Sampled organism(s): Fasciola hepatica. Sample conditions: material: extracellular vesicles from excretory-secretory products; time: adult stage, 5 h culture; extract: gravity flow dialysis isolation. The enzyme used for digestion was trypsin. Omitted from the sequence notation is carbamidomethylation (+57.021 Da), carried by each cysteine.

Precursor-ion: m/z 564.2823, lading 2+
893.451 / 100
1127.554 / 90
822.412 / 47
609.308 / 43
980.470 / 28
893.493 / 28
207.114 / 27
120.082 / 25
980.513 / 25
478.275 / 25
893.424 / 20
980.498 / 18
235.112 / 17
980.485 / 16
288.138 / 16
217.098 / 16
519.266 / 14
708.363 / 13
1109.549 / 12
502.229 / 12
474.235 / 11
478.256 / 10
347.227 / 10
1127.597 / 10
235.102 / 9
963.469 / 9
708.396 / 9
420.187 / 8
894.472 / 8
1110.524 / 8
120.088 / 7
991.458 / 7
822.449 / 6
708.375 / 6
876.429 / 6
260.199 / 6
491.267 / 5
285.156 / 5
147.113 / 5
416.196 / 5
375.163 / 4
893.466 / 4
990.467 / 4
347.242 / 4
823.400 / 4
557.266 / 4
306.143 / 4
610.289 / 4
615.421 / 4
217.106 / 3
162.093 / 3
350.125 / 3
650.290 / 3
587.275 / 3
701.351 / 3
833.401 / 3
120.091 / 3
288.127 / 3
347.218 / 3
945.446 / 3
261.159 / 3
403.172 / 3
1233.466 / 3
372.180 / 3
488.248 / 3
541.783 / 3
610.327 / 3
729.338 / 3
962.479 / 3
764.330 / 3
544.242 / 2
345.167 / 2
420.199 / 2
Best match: FSANVMMSLK
ID confidence: 99%
Modifications: none; Chemical formula: C49H82N12O14S2; Bond coverage: 9 of 9; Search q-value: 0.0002; Protein: VIT domain-containing protein (D915_010177, A0A4E0QVP0); Position in protein: 192-201; Order taken from the database: none
Ion assignments:
m/z 1127.554: precursor
m/z 822.412: y7
m/z 609.308: y5
m/z 207.114: a2
m/z 120.082: imm. F
m/z 478.275: y4
m/z 235.112: b2
m/z 980.485: y9
m/z 288.138: b3-H2O
m/z 217.098: b2-H2O
m/z 519.266: b5
m/z 502.229: b5-NH3
m/z 347.227: y3
m/z 963.469: y9-NH3
m/z 420.187: b4
m/z 708.375: y6
m/z 876.429: y8-NH3
m/z 260.199: y2
m/z 285.156: int(ANV)
m/z 147.113: y1
m/z 416.196: int(ANVM)
m/z 893.466: y8
m/z 306.143: b3
m/z 650.290: b6
m/z 962.479: y9-H2O